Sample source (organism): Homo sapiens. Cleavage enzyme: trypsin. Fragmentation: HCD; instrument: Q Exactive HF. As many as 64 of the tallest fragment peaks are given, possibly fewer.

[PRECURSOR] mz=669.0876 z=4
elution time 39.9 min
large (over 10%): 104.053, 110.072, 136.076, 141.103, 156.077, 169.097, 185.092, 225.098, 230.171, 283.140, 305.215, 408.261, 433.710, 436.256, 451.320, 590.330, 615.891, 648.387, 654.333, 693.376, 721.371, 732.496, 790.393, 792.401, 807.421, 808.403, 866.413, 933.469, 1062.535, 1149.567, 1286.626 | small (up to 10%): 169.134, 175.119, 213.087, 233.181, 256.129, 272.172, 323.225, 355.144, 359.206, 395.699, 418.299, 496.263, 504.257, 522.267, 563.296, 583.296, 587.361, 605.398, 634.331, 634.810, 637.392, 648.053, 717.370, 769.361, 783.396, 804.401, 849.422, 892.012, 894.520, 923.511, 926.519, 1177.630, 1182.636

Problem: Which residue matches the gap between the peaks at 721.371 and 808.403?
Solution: Observed difference: 87.032. Matching residue: serine (S). Residue mass: 87.032.

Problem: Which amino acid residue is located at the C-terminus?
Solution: Residue: arginine (R).

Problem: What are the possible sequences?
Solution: (+304.21)-MPGMSPANPSLHSPVPDASHSPR, probability 99%

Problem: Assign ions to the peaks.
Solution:
mz,ion
104.053,immonium M
110.072,immonium H
141.103,internal-PA-CO
169.097,internal-PA
175.119,y1
185.092,internal-SP
213.087,internal-PD
225.098,internal-HS
256.129,internal-SPA
272.172,y2
283.140,internal-PAN
305.215,whole tag
359.206,y3
408.261,a1
433.710,y8++
436.256,b1
496.263,y4
522.267,internal-PSLHS
583.296,y5
590.330,b3
634.810,y12-H2O++
654.333,y6
693.376,a4
721.371,b4
769.361,y7
783.396,y15-H2O++
790.393,b5-H2O
792.401,y15++
808.403,b5
849.422,y16++
866.413,y8
933.469,y18++
1062.535,y10
1149.567,y11
1286.626,y12

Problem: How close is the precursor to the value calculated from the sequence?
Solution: The calculated m/z equals 669.0854; accordingly, the error equals +3.3 ppm.